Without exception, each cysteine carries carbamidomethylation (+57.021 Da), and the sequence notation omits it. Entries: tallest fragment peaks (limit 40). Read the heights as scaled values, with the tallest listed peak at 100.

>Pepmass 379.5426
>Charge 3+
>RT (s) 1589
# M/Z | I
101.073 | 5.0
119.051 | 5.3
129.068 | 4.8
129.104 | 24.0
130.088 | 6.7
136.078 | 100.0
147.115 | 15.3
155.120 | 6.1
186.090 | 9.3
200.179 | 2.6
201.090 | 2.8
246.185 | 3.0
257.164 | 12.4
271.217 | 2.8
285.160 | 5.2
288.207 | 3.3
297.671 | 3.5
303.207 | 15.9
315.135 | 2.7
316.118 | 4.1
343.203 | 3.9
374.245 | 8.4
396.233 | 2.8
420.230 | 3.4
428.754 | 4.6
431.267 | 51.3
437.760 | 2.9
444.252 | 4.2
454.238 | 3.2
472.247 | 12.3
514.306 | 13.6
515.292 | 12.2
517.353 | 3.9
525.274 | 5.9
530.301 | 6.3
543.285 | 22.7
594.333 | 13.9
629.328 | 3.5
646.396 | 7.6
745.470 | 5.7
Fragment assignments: 147.115 (y1); 246.185 (y2); 303.207 (y3); 374.245 (y4); 431.267 (y5); 594.333 (y6); 297.671 (y6^2); 343.203 (b3); 472.247 (b4); 543.285 (b5); 129.104 (y1-H2O); 130.088 (y1-NH3); 454.238 (b4-H2O); 525.274 (b5-H2O); 200.179 (a2); 444.252 (a4); 515.292 (a5); 101.073 (GA-CO internal); 129.068 (GA internal); 186.090 (GAG internal); 201.090 (EA internal); 285.160 (GAGV internal); 316.118 (DEA internal); 136.078 (imm. Y)
Peptide: KVDEAYGAGVK
Estimated probability: 99%
Also possible: nothing close
Formula: C50H81N13O17
Error: +16.4 ppm
Share of listed intensity explained: 80%
Backbone bonds with an ion: 8 of 10
From protein: Phosphoglycerate kinase (pgk, A0A1D2KJJ8)
Protein positions: 90-100
Species: Brochothrix thermosphacta
Measured neutral mass: 1135.606 Da

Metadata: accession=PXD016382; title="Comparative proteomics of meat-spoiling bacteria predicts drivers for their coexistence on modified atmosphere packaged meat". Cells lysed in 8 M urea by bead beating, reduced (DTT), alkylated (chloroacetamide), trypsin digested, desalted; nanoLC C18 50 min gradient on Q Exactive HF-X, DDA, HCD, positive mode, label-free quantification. Experimental condition: material: bacterial cells; medium: meat simulation medium; time: exponential growth phase. The sample was digested using trypsin. The instrument was Q Exactive HF-X, and the fragmentation method was HCD.